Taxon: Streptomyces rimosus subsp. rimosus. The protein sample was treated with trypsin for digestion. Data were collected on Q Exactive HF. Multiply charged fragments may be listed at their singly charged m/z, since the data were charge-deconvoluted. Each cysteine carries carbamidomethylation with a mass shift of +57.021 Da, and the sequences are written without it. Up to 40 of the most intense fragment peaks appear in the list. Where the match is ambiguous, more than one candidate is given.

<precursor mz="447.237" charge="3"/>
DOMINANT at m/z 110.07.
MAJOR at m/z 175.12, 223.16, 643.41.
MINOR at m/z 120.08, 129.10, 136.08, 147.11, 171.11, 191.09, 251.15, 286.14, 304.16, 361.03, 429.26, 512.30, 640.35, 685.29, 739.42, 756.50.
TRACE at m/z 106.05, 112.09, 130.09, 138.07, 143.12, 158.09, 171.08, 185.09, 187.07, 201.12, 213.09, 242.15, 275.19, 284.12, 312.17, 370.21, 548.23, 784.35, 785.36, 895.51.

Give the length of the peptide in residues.
Length: 12 residues.

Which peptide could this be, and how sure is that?
ESDIGVVQSLHR
Confidence in the match: 99%
Other candidates: none found

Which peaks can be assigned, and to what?
imm. H 110.07, imm. R-NH3 112.09, y1-NH3 158.09, y1 175.12, int. DIG 286.14, y2 312.17, y6(2+) 370.21, y4 512.30, y5 640.35, y6 739.42, y8 895.51

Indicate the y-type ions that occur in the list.
y1, y2, y4, y5, y6 and y8.

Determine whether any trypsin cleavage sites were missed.
None.

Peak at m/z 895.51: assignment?
The peak at m/z 895.51 comes from y8, that is, the last 8 residues (GVVQSLHR), charge 1+.